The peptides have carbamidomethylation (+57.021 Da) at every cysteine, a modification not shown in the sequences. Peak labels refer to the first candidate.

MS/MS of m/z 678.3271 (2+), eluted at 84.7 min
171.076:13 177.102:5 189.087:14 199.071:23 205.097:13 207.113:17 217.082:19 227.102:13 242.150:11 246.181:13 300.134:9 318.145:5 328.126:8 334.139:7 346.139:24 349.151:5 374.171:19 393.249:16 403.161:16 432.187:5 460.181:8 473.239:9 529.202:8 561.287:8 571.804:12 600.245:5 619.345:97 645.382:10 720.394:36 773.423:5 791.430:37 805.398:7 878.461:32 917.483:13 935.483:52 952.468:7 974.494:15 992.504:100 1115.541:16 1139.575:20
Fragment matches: 246.181 [y2], 393.249 [y3], 619.345 [y5], 720.394 [y6], 791.430 [y7], 878.461 [y8], 935.483 [y9], 992.504 [y10], 1139.575 [y11], 217.082 [b2], 773.423 [y7-H2O], 974.494 [y10-H2O], 561.287 [y11-H2O 2+], 199.071 [b2-H2O], 346.139 [b3-H2O], 403.161 [b4-H2O], 460.181 [b5-H2O], 189.087 [a2], 177.102 [FG-CO internal], 205.097 [FG internal], 227.102 [PE internal], 349.151 [SFGG internal], 374.171 [PEF internal], 473.239 [PEFV internal]
Rank 1: ESFGGSATPEFVK
Assignment confidence: very strong, 99%
Elemental formula: C61H90N14O21 | Theoretical neutral mass: 1354.6405 Da | Bonds covered: 9 of 12 | Observed mass: 1354.640 Da | Residues the ladder does not order: E1-S2, P9-E10, V12-K13

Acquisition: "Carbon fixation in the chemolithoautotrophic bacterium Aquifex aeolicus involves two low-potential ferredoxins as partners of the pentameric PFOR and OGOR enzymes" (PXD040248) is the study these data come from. Sample: Aquifex aeolicus. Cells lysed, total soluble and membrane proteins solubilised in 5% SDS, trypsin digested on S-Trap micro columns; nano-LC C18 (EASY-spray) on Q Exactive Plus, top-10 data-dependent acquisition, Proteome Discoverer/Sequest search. Sample conditions: strain: VF5; material: cells; medium: SME mineral medium with thiosulfate under H2/CO2; time: late exponential phase; extract: total protein extract (5% SDS), S-Trap digestion. Digestion was done with trypsin. Ions fragmented via HCD.